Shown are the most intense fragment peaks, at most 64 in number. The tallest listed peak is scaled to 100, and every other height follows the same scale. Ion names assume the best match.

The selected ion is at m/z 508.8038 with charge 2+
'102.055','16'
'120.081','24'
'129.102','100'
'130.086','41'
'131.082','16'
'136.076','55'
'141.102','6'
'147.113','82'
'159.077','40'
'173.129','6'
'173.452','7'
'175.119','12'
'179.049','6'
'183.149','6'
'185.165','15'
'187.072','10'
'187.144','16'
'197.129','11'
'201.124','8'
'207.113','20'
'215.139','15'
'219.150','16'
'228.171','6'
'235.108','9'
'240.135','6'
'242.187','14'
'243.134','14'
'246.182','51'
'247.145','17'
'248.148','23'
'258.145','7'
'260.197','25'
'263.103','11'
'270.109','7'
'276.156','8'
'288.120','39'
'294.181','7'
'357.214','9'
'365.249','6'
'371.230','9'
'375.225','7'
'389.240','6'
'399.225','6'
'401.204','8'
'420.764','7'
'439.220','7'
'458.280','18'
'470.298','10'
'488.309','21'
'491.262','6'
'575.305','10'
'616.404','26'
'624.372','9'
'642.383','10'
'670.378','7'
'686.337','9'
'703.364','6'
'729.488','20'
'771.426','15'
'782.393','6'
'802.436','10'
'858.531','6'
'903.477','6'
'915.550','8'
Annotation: imm E (102.055); y1-H2O (129.102); y1-NH3 (130.086); a2 (131.082); y1 (147.113); b2 (159.077); int(GE) (187.072); int(EI-CO) (215.139); y2-H2O (228.171); int(IK) (242.187); int(EI) (243.134); y2 (246.182); b3-H2O (270.109); b3 (288.120); y3-H2O (357.214); y6(2+) (365.249); int(EIK) (371.230); y3 (375.225); b4 (401.204); y7-H2O(2+) (420.764); y8(2+) (458.280); y4-H2O (470.298); y4 (488.309); y5 (616.404); b6-H2O (624.372); b6 (642.383); y6 (729.488); b7 (771.426); y7 (858.531); y8 (915.550)
Best hit: TGEIKLEVK, 0.99
Molecular formula: C45H81N11O15; Calculated mass: 1015.5914 Da; Mass error: +1.7 ppm; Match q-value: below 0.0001; Protein: Autotransporter beta-domain protein (HMPREF0397_0488, D5RBA3); Residues: 2005-2013; Species: Fusobacterium nucleatum; Neutral mass: 1015.593 Da

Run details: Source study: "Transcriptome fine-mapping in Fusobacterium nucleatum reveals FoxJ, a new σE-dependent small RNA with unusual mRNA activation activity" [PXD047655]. Taxon: Fusobacterium nucleatum subsp. nucleatum ATCC 23726. Sample details: strain: ATCC 23726; material: cells; genome: NZ_CP028109.1. The sample was digested using trypsin. Data were collected with HCD fragmentation on Orbitrap Fusion.